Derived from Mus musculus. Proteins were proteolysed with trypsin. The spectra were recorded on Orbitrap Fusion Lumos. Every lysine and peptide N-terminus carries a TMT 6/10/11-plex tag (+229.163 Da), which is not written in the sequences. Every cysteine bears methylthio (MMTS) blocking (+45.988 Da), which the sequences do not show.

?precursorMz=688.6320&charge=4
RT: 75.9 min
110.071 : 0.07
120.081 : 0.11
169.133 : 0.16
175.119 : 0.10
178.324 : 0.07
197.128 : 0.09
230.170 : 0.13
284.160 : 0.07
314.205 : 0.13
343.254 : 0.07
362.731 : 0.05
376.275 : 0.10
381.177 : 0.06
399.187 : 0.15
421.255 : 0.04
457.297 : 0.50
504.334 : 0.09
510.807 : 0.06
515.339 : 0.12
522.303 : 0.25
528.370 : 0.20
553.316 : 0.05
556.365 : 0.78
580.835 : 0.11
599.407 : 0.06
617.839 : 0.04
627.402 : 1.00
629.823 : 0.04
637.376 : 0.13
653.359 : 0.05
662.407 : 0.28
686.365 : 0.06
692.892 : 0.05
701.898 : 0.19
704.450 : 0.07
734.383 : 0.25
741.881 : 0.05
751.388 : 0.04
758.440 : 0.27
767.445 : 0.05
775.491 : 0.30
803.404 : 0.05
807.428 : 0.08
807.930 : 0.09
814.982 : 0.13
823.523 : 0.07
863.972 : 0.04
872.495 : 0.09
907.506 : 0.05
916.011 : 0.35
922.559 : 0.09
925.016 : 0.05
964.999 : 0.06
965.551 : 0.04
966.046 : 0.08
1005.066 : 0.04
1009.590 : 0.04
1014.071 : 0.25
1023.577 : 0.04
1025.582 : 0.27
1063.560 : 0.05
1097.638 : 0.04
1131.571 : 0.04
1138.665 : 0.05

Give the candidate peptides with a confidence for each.
1. LNVAPVSDIIEIKS(ph)PDTFVR (0.99)

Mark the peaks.
120.081 → immonium F
169.133 → int(PV-CO)
175.119 → y1
197.128 → int(PV)
230.170 → tag ion
284.160 → int(PVS)
343.254 → b1
399.187 → int(PVSD)
421.255 → y3
457.297 → b2
522.303 → y4
528.370 → a3
556.365 → b3
580.835 → y8-H3PO4++
599.407 → a4
627.402 → b4
629.823 → y8++
637.376 → y9-H3PO4++
686.365 → y9++
701.898 → y10-H3PO4++
734.383 → y6
741.881 → y10-H2O++
758.440 → y11-H3PO4++
803.404 → y7-H3PO4
807.428 → y11++
807.930 → y11++ 13C
814.982 → y12-H3PO4++
823.523 → b6
863.972 → y12++
872.495 → y13-H3PO4++
916.011 → y14-H3PO4++
964.999 → y14++
965.551 → y15-H3PO4++
966.046 → y15-H3PO4++ 13C
1014.071 → y16-H3PO4++
1025.582 → b8
1138.665 → b9

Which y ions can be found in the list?
y1, y3, y4, y6, y8, y9, y11, y12 and y14.

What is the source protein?
Electron transfer flavoprotein subunit alpha, mitochondrial (Etfa, Q99LC5), residues 127 to 146.

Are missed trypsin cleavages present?
1, on the C-terminal side of K13.